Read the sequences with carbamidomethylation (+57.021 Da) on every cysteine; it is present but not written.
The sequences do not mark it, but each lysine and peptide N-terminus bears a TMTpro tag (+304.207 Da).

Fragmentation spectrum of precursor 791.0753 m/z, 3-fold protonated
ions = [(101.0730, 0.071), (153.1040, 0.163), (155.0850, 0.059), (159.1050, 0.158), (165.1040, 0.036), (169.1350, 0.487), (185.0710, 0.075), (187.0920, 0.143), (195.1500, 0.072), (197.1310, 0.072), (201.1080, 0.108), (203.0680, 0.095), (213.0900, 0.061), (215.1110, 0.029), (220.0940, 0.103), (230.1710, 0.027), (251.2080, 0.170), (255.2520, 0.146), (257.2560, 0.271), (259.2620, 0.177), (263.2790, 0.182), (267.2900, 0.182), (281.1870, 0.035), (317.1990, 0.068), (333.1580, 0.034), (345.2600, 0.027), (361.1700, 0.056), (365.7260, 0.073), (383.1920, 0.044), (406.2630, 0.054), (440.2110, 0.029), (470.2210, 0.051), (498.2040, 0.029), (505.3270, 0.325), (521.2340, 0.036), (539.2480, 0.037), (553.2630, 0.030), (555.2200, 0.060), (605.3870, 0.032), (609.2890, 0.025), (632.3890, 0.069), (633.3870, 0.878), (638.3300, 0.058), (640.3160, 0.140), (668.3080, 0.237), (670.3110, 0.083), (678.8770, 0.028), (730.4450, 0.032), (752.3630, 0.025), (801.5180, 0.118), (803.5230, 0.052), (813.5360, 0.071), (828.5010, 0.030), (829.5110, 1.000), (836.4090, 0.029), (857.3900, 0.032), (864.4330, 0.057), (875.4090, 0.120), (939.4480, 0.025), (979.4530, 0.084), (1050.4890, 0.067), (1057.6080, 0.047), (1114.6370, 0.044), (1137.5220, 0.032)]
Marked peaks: 203.0680 [y2-NH3] | 220.0940 [y2] | 361.1700 [SSVS internal] | 383.1920 [PDGL internal] | 406.2630 [b1] | 498.2040 [PMGPD internal] | 505.3270 [b2] | 605.3870 [a3] | 633.3870 [b3] | 730.4450 [b4] | 801.5180 [a5] | 829.5110 [b5] | 857.3900 [y9-H2O] | 875.4090 [y9] | 1057.6080 [b7] | 1114.6370 [b8]
Rank 1: TVQPVPMGPDGLPVDASSVSN
Estimated confidence: 0.90
Mods: only the fixed ones
Formula: C96[13C]7H168N24[15N]2O35S
Calculated mass: 2370.2062 Da
Matched intensity: 41%
Bonds covered: 9 of 20
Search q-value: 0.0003
Source protein: Catenin delta-1 isoform X9 (Ctnnd1, A0A9J7JUF5)
Location: 152-172
Termini: one end was not made by the enzyme
Order taken from the database: P6-M7, P9-L12, P13-V19, S20-N21

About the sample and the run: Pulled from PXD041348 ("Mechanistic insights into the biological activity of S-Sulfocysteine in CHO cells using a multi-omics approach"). Sampled organism(s): Cricetulus griseus. Sample conditions: run type: fraction series; strain: CHO-K1 GS; material: cells; extract: tryptic peptides, high pH reversed-phase fraction; fraction: fraction 2. The enzyme used for digestion was trypsin. The experiment used timsTOF Pro as its mass spectrometer.